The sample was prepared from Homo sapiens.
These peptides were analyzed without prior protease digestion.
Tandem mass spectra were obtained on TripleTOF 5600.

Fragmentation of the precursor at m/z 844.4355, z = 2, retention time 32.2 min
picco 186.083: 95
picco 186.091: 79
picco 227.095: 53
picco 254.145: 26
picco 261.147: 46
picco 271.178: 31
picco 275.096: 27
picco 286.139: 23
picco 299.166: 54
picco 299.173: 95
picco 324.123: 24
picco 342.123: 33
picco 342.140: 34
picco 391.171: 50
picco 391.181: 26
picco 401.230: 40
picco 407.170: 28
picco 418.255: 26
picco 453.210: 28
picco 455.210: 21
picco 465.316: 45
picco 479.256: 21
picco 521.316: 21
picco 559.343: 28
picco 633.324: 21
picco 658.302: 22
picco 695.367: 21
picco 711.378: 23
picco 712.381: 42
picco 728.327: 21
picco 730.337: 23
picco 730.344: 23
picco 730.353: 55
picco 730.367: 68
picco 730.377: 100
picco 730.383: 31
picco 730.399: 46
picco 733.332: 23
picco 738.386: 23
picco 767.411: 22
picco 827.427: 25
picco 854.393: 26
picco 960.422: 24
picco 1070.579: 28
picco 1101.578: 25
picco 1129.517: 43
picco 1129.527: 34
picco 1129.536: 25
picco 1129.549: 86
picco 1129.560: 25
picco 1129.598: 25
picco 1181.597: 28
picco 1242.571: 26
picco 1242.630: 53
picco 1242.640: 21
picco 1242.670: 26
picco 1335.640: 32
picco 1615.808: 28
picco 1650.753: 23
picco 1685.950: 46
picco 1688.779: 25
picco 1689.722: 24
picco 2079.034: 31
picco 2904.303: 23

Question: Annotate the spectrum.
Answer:
391.181 → y3 +DEK
633.324 → y5 +EI
730.367 → y6 +P
1129.536 → y10
1242.630 → y11 +I
695.367 → y12^2 +F
186.091 → b2 +AN
299.173 → b3 +I
559.343 → b5 +FI
730.383 → b7 +GN
712.381 → b7-H2O
271.178 → a3
455.210 → int(LDPE)

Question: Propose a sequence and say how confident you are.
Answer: ANIFIGNLDPEIDEK (99%)

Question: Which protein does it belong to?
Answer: Splicing factor 3B subunit 4 (SF3B4, Q15427), residues 100 to 114.